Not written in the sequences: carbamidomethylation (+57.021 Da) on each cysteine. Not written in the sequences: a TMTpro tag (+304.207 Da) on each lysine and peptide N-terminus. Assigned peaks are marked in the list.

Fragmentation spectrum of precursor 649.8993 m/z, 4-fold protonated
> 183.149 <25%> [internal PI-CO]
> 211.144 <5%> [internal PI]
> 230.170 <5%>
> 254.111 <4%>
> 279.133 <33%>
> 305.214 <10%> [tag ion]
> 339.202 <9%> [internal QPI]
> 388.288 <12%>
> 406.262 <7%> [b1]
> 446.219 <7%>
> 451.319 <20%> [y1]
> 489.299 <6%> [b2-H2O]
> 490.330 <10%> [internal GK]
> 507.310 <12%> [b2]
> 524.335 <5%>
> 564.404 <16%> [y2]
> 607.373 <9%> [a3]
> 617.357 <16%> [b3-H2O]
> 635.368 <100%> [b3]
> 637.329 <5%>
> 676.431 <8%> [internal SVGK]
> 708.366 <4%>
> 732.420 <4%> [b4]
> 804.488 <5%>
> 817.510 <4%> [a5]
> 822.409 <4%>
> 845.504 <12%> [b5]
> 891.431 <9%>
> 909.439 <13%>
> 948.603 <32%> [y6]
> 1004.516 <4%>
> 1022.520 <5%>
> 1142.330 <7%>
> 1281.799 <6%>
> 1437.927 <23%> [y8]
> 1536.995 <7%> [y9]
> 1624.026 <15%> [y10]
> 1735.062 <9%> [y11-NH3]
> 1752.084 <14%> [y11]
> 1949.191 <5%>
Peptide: TTQPIQSVGKPSSIIK
Match confidence: 99%
Precursor mass error: -3.9 ppm | Bond coverage: 11 of 15 | Source protein: RB binding protein 6, ubiquitin ligase (Rbbp6, A0ABK0LEQ4) | Order not shown by the fragments: G9-K10, P11-I14

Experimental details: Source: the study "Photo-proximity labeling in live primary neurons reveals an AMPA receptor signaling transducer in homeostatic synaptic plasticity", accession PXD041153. This sample is of Rattus norvegicus origin. Experimental condition: material: primary neurons. Cleavage enzyme: trypsin. Instrument used: Orbitrap Exploris 480. Note that fragments of known charge are reported as if singly charged.